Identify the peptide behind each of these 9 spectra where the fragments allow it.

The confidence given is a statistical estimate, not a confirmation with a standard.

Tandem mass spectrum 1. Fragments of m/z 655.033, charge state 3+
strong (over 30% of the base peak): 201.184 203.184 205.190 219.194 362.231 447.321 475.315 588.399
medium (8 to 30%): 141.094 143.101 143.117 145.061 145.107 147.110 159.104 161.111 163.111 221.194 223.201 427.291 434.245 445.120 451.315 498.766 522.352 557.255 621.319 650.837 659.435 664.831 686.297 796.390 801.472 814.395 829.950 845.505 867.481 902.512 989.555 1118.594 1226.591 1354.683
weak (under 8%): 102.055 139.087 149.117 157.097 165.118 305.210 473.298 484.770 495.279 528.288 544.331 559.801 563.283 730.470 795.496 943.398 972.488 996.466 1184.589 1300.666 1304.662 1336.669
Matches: none found

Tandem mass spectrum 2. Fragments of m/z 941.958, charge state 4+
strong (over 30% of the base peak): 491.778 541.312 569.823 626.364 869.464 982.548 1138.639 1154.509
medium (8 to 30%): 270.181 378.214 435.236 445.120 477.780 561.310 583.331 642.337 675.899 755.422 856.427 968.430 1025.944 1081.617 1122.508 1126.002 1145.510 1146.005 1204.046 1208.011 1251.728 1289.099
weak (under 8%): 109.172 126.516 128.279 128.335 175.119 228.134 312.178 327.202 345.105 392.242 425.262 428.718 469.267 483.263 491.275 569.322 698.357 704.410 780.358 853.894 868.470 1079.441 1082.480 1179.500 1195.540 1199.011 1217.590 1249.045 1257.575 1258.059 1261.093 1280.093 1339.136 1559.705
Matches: no peptide assigned

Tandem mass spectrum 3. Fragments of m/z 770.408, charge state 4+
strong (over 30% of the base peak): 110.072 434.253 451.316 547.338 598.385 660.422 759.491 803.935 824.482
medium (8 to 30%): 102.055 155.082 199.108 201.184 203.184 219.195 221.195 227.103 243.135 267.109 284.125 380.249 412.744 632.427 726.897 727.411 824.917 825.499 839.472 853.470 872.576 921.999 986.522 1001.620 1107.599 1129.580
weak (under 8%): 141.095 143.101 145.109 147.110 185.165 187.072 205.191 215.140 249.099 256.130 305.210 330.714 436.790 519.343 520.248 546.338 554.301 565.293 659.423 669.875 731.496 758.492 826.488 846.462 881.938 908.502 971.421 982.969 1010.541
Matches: not identified

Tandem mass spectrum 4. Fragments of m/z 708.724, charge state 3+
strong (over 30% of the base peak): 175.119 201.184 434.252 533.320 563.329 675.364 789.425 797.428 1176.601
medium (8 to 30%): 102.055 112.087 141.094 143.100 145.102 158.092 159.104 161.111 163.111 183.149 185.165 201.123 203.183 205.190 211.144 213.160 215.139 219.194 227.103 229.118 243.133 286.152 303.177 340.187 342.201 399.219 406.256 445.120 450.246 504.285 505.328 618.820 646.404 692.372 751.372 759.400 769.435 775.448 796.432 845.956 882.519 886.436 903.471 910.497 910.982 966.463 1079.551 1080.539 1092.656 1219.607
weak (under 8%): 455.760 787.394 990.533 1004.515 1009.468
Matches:
  [iTRAQ8plex]-EVIELPLTNPELFQR with a sodium ion in place of a proton (+21.982 Da); the site is not settled (0.90)
Identified fragments:
175.12 y1
434.25 b1
533.32 b2
563.33 y4
789.43 y6
797.43 b4
910.50 b5
646.40 b3
227.10 PE internal
183.15 LP-CO internal
243.13 EL internal
112.09 immonium R-NH3
769.44 a4
845.96 y14²⁺
450.25 y3
882.52 a5
158.09 y1-NH3
102.06 immonium E
286.15 y2-NH3
185.17 VI-CO internal
340.19 PEL internal
303.18 y2
215.14 LT internal
211.14 LP internal
213.16 VI internal
505.33 a2
796.43 y13²⁺
886.44 y7-NH3
692.37 y5
406.26 a1
903.47 y7
1004.52 y8

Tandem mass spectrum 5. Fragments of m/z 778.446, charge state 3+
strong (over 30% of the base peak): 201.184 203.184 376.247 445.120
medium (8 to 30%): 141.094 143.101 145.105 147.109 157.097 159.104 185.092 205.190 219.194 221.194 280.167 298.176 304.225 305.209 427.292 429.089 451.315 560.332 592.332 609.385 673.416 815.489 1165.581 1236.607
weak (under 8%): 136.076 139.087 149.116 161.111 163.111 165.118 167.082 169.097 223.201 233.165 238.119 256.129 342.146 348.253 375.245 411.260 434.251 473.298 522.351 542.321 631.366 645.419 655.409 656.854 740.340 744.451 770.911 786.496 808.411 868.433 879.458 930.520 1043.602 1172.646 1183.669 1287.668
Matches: unassigned

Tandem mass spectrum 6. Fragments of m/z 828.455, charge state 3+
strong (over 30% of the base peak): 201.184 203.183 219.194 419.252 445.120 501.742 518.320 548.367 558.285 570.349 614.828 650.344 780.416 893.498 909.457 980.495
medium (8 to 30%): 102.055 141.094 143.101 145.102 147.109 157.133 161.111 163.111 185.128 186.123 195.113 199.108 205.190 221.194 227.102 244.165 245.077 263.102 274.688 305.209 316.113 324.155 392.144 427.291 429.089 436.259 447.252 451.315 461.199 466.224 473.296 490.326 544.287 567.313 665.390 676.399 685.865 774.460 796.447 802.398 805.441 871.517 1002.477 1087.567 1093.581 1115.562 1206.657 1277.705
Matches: none found

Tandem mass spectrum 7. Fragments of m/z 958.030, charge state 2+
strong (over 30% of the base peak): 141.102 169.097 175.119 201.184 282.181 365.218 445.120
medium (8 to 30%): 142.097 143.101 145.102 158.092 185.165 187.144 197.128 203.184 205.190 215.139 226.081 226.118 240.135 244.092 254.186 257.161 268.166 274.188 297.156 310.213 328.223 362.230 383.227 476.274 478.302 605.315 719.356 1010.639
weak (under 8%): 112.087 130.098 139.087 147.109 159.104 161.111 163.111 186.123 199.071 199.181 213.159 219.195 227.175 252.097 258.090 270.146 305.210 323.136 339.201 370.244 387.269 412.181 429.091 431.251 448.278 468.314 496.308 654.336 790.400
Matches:
  [iTRAQ8plex]-GNENAN[Deamidated]GAPAITLLVR (0.90)
Formula: C75[13C]7H139N24[15N]O27
Identified fragments:
175.12 y1
282.18 PAI internal
362.23 b1
476.27 b2
158.09 y1-NH3
383.23 PAIT internal
719.36 b4
226.12 GAP internal
244.09 AN[Deamidated]G internal
297.16 GAPA internal
257.16 y2-NH3
328.22 ITL internal
240.14 APA internal
274.19 y2
310.21 ITL-H2O internal
1010.64 y10
605.32 b3
112.09 immonium R-NH3
387.27 y3
790.40 b5
448.28 a2
468.31 y9-H2O²⁺
305.21 intact tag
370.24 y3-NH3
496.31 PAITL internal

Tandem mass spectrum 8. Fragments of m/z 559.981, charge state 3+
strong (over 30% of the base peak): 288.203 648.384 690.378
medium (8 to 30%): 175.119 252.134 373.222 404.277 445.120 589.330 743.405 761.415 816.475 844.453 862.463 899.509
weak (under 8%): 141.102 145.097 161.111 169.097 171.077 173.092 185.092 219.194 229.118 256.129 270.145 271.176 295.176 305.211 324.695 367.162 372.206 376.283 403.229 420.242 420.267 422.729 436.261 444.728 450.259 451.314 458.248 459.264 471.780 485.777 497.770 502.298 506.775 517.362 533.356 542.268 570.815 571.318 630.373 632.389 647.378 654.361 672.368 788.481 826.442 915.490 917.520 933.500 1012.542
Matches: no peptide assigned

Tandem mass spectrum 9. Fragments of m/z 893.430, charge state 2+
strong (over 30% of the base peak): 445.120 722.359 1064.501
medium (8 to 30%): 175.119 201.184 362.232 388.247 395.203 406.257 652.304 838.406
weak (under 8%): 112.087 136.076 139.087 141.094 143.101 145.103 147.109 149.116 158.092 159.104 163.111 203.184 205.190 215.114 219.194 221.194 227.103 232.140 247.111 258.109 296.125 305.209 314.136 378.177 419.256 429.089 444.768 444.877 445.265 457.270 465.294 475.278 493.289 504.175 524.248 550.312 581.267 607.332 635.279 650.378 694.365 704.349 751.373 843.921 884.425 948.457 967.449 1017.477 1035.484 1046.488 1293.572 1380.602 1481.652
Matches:
  [iTRAQ8plex]-TSGGDPESVAGEYGR (0.99)
Formula: C67[13C]7H116N21[15N]O29
Identified fragments:
1064.50 y10
722.36 b5
395.20 y3
838.41 y8
652.30 y6
406.26 b1
175.12 y1
704.35 b5-H2O
581.27 y5
378.18 y3-NH3
1046.49 y10-H2O
1380.60 y14
227.10 PE internal
493.29 b2
751.37 y7
158.09 y1-NH3
607.33 b4
136.08 immonium Y
296.13 PES-H2O internal
314.14 PES internal
1017.48 b8-H2O
884.43 parent-H2O²⁺
232.14 y2
305.21 intact tag
1035.48 b8
948.46 b7
475.28 b2-H2O
550.31 b3
215.11 y2-NH3
1293.57 y13
967.45 y9
258.11 AGE internal
694.37 a5
465.29 a2
524.25 y4
112.09 immonium R-NH3
635.28 y6-NH3

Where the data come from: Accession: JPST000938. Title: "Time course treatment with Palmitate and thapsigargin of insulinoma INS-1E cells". The origin of the sample is Rattus rattus. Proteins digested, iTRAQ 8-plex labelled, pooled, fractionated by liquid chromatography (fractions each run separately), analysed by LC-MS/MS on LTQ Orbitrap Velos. Protease for the digest: trypsin. Mass spectrometer: LTQ Orbitrap Velos. Fragmentation method: HCD.